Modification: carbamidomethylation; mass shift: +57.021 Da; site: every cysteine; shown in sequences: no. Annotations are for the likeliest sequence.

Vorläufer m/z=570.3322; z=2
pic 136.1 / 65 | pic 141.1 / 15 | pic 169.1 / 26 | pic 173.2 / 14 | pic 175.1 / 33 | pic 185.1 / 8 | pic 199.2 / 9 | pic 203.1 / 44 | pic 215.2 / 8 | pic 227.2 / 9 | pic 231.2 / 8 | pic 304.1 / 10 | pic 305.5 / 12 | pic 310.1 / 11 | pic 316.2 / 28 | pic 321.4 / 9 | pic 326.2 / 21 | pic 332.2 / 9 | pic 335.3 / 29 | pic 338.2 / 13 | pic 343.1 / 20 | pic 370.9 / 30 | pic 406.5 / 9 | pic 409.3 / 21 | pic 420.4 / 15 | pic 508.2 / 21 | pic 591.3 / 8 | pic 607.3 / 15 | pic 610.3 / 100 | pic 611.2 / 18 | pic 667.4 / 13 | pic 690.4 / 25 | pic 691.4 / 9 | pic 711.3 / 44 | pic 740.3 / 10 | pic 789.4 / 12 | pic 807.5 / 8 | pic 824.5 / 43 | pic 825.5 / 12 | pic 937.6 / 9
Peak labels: 343.1 -> y(3); 610.3 -> y(6); 711.3 -> y(7); 824.5 -> y(8); 937.6 -> y(9); 203.1 -> b(2); 316.2 -> b(3); 326.2 -> y(3)-NH3; 807.5 -> y(8)-NH3; 185.1 -> b(2)-H2O; 175.1 -> y(1) or a(2); 611.2 -> y(6) 13C; 825.5 -> y(8) 13C
Proposed peptide: MAILTPAVPAR, probability 99%
Chemical formula: C51H90N14O13S
Error: -3.0 ppm
Cleavages seen: 5 of 10
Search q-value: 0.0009
Protein's organism: Homo sapiens
Termini: one end was not made by the enzyme

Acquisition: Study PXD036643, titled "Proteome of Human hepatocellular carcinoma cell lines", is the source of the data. Sample source (organism): Homo sapiens. Recorded for this sample: run type: fraction series; strain: HCCLM3; material: cultured cells; health: hepatocellular carcinoma; medium: DMEM with 10% fetal bovine serum; extract: whole-cell lysate tryptic peptides, high-pH reversed-phase fractionated; fraction: 6. The peptides result from digestion with trypsin. Instrument: Q Exactive HF, HCD. Expect fragment mass errors of up to 0.5 m/z.